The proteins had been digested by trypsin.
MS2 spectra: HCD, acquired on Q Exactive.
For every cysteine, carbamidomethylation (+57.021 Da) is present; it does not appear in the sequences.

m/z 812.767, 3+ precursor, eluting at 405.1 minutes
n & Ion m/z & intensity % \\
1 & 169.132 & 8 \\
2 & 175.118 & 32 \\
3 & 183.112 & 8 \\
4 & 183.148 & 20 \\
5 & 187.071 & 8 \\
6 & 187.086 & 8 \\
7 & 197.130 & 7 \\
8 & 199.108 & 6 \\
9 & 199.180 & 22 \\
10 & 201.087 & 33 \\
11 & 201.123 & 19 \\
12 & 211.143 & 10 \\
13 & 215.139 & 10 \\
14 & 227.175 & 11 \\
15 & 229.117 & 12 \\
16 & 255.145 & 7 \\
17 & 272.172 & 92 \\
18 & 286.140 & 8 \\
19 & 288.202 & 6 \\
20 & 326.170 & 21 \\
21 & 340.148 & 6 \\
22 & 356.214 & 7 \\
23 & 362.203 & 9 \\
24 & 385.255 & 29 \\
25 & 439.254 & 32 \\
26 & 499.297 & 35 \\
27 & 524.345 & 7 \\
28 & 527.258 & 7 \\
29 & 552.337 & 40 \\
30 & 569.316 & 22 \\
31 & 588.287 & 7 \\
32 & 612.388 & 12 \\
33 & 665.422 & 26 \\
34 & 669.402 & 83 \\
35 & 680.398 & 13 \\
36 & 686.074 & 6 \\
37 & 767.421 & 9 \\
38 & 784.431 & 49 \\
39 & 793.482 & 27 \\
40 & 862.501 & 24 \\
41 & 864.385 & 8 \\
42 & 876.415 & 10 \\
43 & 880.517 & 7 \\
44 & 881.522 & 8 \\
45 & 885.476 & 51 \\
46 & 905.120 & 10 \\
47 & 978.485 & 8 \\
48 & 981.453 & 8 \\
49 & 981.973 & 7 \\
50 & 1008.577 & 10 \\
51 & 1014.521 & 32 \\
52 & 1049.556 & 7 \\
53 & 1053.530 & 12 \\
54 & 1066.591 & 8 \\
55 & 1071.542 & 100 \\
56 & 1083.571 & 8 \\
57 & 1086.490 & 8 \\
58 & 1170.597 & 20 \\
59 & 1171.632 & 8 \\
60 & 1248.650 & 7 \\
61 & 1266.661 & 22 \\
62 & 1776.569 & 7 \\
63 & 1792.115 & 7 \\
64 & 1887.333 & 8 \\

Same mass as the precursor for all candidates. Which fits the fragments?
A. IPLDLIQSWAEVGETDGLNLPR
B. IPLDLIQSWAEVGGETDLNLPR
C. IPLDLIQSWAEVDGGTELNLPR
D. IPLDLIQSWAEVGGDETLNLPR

Choice A, IPLDLIQSWAEVGETDGLNLPR.

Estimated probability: 0.98
Fragment annotation:
y1 175.12
a2 183.15
int(GE) 187.07
int(LI-CO) 199.18
int(AE) 201.09
int(LD-CO) 201.12
b2 211.14
int(LI) 227.18
int(LD) 229.12
y2-NH3 255.15
y2 272.17
int(EVG) 286.14
int(PLD) 326.17
y3 385.26
b4 439.25
y4 499.30
a5 524.35
b5 552.34
y5 612.39
b6 665.42
y6 669.40
int(PLDLIQ) 680.40
y7 784.43
b7 793.48
b8-H2O 862.50
b8 880.52
y8 885.48
y9 1014.52
b9-NH3 1049.56
y10-H2O 1053.53
b9 1066.59
y10 1071.54
y11 1170.60
b11-H2O 1248.65
b11 1266.66